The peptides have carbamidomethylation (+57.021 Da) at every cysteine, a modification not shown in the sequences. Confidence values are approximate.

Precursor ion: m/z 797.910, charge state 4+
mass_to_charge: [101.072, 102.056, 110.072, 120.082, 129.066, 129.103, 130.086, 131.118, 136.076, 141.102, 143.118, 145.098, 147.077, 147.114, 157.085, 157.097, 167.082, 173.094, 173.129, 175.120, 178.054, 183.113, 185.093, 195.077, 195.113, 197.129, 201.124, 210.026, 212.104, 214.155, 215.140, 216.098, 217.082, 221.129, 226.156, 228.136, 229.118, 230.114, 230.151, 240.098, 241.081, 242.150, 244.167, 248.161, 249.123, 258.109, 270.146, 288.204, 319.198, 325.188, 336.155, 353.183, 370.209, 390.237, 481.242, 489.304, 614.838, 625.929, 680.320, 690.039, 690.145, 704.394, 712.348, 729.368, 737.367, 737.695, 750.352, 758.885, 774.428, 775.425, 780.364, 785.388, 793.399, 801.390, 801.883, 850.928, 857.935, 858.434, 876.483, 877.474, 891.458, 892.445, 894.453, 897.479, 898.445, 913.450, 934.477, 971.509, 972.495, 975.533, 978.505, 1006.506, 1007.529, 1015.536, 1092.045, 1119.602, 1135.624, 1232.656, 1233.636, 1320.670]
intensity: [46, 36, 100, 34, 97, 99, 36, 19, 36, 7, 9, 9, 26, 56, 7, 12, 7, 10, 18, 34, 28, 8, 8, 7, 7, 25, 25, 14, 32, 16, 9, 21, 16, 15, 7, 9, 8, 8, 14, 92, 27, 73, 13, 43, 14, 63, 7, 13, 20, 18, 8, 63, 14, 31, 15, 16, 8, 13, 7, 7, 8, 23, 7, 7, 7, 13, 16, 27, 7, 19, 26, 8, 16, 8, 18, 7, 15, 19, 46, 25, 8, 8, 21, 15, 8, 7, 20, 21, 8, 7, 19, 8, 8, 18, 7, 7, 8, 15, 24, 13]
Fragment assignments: 101.07: Q immonium, 102.06: a1, 110.07: H immonium, 129.10: y1-H2O, 130.09: y1-NH3, 147.11: y1, 230.11: a2, 230.15: y2-H2O, 240.10: b2-H2O, 241.08: b2-NH3, 242.15: int VAA, 248.16: y2, 258.11: b2, 319.20: y3, 353.18: b3-H2O, 370.21: int QLQ, 390.24: y4, 481.24: b4-H2O, 489.30: y5, 704.39: y7, 729.37: y14^2, 775.43: y8, 793.40: parent-H2O^4, 857.94: b15-NH3^2, 858.43: b15-NH3^2 isotope, 876.48: y9, 978.51: b17^2, 1233.64: y12, 1320.67: y13
Proposed sequence: EQLQLLEEQ[+0.9840]HRAALAHSEEVTASQVAATK - highly likely
PTMs: deamidation on Q9; Share of listed intensity explained: 50%; Bond coverage: 12 of 28; Protein: Plectin (PLEC, Q15149); Location: 2733-2761; Taxon: Homo sapiens; Order not fixed by the main ion series: E1-Q2, L3-A15, E18-V20, S23-Q24

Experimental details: The sample was sourced from Homo sapiens. Sample conditions: material: peripheral blood mononuclear cells; treatment: untreated control; extract: nuclear proteins; method: Q Exactive LC-MS/MS. The proteins underwent trypsin digestion. Method used for fragmentation: HCD.